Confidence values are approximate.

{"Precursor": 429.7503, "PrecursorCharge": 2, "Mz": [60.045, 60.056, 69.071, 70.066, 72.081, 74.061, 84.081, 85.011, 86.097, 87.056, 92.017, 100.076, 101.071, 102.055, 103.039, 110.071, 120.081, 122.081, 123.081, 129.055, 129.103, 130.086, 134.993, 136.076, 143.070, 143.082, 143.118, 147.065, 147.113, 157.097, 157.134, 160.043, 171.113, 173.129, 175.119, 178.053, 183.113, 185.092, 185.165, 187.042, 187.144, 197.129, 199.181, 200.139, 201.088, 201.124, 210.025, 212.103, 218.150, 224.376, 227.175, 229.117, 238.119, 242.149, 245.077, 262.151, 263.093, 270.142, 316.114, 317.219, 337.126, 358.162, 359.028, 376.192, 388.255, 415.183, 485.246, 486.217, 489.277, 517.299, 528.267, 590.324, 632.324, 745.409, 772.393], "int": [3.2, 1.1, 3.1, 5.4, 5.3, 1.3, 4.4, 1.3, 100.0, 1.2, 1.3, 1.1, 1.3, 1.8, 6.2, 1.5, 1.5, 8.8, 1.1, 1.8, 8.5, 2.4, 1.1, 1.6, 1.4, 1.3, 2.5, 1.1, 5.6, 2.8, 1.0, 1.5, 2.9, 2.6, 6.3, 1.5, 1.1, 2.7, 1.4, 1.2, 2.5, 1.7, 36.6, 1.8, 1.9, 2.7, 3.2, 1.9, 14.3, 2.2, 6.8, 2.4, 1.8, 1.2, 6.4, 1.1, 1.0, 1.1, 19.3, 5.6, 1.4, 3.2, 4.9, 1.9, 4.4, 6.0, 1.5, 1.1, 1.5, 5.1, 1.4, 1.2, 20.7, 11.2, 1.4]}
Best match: ILDEAVAK 0.95
Modifications: none
Formula: C38H67N9O13
Matched intensity: 73%
Bond coverage: 7 of 7
Species: Saccharomyces cerevisiae
Stretches of unproven order: none
Identified fragments: {"immonium V": 72.08, "immonium K-NH3": 84.08, "immonium L/I": 86.10, "immonium E": 102.06, "y1-H2O": 129.10, "y1-NH3": 130.09, "internal-AV-CO": 143.12, "y1": 147.11, "internal-AV": 171.11, "a2": 199.18, "y2-H2O": 200.14, "internal-EA": 201.09, "y2-NH3": 201.12, "y2": 218.15, "b2": 227.18, "internal-LD": 229.12, "internal-AVA": 242.15, "internal-DE": 245.08, "internal-DEA": 316.11, "y3": 317.22, "internal-LDE": 358.16, "y4": 388.26, "internal-DEAV": 415.18, "y5": 517.30, "y6": 632.32, "y7": 745.41}

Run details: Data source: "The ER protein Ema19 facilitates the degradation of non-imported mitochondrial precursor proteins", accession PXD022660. Organisms in this study: Chlamydomonas reinhardtii and Saccharomyces cerevisiae. The study asks how the ER membrane protein Ema19 affects the fate of mitochondrial precursor proteins that fail to be imported in yeast. The sample: material: cell lysate; medium: full medium with 2% glucose; extract: GFP-Trap co-immunoprecipitation, on-bead tryptic digest. The proteins underwent trypsin digestion. Spectra were acquired on Q Exactive HF. Charge deconvolution was applied to those fragments whose charge was readable.